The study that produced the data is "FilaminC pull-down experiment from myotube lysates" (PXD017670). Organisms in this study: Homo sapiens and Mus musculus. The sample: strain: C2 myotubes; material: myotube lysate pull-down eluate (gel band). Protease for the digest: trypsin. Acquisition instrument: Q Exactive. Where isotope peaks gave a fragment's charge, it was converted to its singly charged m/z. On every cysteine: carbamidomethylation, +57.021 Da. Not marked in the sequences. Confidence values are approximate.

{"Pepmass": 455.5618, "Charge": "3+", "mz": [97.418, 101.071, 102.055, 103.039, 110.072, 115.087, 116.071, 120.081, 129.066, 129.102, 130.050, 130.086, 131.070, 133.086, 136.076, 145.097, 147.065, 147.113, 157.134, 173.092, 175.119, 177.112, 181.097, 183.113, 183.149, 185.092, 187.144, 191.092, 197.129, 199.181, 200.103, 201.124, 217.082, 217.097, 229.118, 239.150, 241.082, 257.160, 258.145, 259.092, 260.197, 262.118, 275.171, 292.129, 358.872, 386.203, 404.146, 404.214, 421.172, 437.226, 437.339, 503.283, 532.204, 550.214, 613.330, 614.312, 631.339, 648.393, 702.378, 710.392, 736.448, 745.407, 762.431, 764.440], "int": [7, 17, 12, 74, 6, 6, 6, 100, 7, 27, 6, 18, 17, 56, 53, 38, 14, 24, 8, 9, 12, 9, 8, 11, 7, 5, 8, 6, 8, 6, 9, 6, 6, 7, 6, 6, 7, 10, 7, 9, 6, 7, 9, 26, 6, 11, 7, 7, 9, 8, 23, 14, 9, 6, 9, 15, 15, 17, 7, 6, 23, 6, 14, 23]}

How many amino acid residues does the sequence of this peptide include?
Residue count: 11.

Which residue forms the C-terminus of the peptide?
The residue is lysine (K).

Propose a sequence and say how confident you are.
EEYQLAQVEQK
Posterior probability: 99%

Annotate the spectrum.
147.113  y(1)
275.171  y(2)
404.214  y(3)
503.283  y(4)
631.339  y(5)
702.378  y(6)
259.092  b(2)
550.214  b(4)
129.102  y(1)-H2O
130.086  y(1)-NH3
257.160  y(2)-H2O
258.145  y(2)-NH3
386.203  y(3)-H2O
613.330  y(5)-H2O
614.312  y(5)-NH3
241.082  b(2)-H2O
404.146  b(3)-H2O
532.204  b(4)-H2O
102.055  a(1)
421.172  int EYQ
101.071  Q immonium
136.076  Y immonium